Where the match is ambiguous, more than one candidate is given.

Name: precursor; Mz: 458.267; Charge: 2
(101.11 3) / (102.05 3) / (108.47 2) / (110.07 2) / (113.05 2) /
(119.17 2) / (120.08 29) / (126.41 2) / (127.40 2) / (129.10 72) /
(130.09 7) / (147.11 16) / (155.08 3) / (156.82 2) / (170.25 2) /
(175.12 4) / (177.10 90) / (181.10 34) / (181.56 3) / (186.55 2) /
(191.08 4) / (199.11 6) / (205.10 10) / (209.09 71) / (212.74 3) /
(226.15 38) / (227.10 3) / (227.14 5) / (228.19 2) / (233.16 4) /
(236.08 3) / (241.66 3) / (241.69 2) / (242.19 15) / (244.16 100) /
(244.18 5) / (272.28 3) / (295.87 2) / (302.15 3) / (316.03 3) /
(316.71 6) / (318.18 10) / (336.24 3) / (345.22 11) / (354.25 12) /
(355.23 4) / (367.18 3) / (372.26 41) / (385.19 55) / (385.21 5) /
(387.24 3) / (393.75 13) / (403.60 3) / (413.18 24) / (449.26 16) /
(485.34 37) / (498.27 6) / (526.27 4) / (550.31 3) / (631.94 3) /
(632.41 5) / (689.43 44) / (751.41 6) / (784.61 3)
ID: EPGFIKPK (prob. 0.99)
Theoretical neutral mass: 914.5226 Da | Matched intensity: 80% | Protein: ABC transporter related (Fjoh_0325, A5FN59) | Taxon: Flavobacterium johnsoniae | Neutral mass: 914.519 Da | Stretches of unproven order: none
Ions assigned:
- y2, 244.16
- internal GF-CO, 177.10
- y1-H2O, 129.10
- b2-H2O, 209.09
- y6, 689.43
- y3, 372.26
- y2-H2O, 226.15
- y4, 485.34
- imm(F), 120.08
- b4-H2O, 413.18
- y1, 147.11
- precursor-H2O++, 449.26
- internal IK, 242.19
- y7++, 393.75
- y3-H2O, 354.25
- y6++, 345.22
- internal GF, 205.10
- internal GFI, 318.18
- y1-NH3, 130.09
- y5++, 316.71
- a2, 199.11
- b7-H2O, 751.41
- y2-NH3, 227.14
- b7++, 385.21
- y5, 632.41
- y3-NH3, 355.23
- b5-H2O, 526.27
- internal PGF, 302.15
- b2, 227.10
- imm(K), 101.11
- a1, 102.05
- internal PG, 155.08

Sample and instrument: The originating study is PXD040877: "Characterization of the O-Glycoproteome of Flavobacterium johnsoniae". Sample organism: Flavobacterium johnsoniae UW101. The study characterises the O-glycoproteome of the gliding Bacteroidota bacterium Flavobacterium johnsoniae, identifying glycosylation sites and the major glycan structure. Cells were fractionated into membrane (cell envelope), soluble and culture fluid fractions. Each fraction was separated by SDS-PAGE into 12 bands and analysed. Digestion: trypsin. MS/MS acquired on Orbitrap Fusion Lumos.